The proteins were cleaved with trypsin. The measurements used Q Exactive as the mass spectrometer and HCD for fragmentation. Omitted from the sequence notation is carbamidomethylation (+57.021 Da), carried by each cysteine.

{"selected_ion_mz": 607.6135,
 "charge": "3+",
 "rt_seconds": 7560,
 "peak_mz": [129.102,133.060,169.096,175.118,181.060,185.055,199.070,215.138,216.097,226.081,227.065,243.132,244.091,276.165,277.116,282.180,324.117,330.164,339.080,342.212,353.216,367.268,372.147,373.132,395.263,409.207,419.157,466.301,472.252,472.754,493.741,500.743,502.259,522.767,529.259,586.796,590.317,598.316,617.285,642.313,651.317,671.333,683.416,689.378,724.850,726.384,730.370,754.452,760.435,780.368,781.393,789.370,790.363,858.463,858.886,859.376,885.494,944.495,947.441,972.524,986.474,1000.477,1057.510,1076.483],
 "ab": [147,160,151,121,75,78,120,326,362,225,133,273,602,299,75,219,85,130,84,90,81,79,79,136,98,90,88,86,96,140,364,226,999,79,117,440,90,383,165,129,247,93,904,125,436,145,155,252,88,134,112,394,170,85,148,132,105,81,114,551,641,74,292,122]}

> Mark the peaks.
175.118: y1, 276.165: y2, 502.259: y4, 617.285: y5, 730.370: y6, 858.463: y7, 522.767: y9(2+), 586.796: y11(2+), 651.317: y12(2+), 724.850: y13(2+), 789.370: y14(2+), 244.091: b2, 373.132: b3, 642.313: y12-18(2+), 780.368: y14-18(2+), 226.081: b2-18, 227.065: b2-17, 216.097: a2

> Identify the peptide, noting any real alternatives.
NEEFEGAADKLDPETR
Confidence: almost certain

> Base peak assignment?
m/z: 502.259 | Ion: y4 | Description: the last 4 residues (PETR), charge 1+

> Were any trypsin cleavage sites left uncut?
1, on the C-terminal side of K10.